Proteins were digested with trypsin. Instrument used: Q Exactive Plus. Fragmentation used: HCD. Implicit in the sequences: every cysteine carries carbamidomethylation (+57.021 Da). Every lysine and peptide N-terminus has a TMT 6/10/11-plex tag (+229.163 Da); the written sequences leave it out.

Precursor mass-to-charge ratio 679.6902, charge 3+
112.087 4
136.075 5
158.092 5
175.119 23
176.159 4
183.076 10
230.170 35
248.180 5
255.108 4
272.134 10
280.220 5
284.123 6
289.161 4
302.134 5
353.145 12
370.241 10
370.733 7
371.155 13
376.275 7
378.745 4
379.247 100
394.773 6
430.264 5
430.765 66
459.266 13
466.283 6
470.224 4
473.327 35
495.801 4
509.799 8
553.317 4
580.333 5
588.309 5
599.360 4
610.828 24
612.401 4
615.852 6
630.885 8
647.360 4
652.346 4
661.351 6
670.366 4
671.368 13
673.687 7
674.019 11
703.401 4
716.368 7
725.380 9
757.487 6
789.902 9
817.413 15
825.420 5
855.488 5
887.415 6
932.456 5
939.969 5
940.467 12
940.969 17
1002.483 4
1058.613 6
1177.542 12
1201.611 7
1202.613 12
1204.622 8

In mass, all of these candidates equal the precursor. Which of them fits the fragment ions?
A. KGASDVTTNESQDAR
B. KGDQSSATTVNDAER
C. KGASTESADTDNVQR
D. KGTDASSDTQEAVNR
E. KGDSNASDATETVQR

D, peptide KGTDASSDTQEAVNR. b and y ions that find a matching peak: 1 for A, 1 for B, 1 for C, 16 for D and 1 for E.

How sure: secure
Fragment ions:
  175.12 y1
  289.16 y2
  459.27 y4
  588.31 y5
  716.37 y6
  817.41 y7
  1177.54 y11
  430.77 b4 2+
  466.28 b5 2+
  509.80 b6 2+
  553.32 b7 2+
  610.83 b8 2+
  661.35 b9 2+
  725.38 b10 2+
  789.90 b11 2+
  825.42 b12 2+
  158.09 y1-NH3
  272.13 y2-NH3
  652.35 b9-H2O 2+
  673.69 parent-H2O 3+
  674.02 parent-NH3 3+
  112.09 imm. R-NH3
  230.17 intact tag